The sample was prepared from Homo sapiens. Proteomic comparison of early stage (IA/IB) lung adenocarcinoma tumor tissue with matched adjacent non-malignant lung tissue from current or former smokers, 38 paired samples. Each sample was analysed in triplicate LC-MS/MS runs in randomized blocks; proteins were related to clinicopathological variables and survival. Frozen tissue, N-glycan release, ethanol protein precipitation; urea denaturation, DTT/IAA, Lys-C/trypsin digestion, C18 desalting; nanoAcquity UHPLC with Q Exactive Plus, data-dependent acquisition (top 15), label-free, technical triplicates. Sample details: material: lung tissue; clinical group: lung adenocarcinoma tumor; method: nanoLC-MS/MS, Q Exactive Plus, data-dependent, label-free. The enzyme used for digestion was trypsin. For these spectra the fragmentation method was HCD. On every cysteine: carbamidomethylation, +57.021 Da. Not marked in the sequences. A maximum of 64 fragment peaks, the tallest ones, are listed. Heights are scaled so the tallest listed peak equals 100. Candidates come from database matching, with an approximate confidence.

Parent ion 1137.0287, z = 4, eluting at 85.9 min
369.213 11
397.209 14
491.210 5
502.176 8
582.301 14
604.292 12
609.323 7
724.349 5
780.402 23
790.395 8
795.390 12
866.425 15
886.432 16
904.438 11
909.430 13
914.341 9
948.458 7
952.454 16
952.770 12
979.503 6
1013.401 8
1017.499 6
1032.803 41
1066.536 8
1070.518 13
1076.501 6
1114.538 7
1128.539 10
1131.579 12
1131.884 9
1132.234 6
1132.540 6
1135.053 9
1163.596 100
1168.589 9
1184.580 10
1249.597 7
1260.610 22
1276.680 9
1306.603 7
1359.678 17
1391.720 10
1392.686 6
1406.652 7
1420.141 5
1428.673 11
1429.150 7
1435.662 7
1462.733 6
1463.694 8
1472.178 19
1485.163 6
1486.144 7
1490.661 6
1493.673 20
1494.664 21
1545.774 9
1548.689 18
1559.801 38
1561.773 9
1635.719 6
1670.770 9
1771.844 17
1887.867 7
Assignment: (carb)-LKECCEKPLLEKSHCIAEVENDEMPADLPSLAADFVESK (confidence 90%)
Mods: carbamylation on the N-terminus; Formula: C193H310N50O68S4; Calculated mass: 4544.1219 Da; Intensity explained: 48%; Backbone bonds with an ion: 17 of 38; Organism: Homo sapiens; Observed mass: 4544.086 Da
Labelled peaks:
ion	m/z
internal PSLA	369.213
b3-NH3	397.209
y11²⁺	582.301
y5	609.323
y6	724.349
y15²⁺	780.402
y7	795.390
y8	866.425
b22³⁺	909.430
b23³⁺	952.454
y9	979.503
y10	1066.536
b17²⁺	1070.518
prec-H2O⁴⁺	1132.540
b18²⁺	1135.053
y11	1163.596
b19²⁺	1184.580
y12	1276.680
y13	1391.720
y26-NH3²⁺	1435.662
y14	1462.733
y38³⁺	1463.694
b24-NH3²⁺	1485.163
b24²⁺	1493.673
y15	1559.801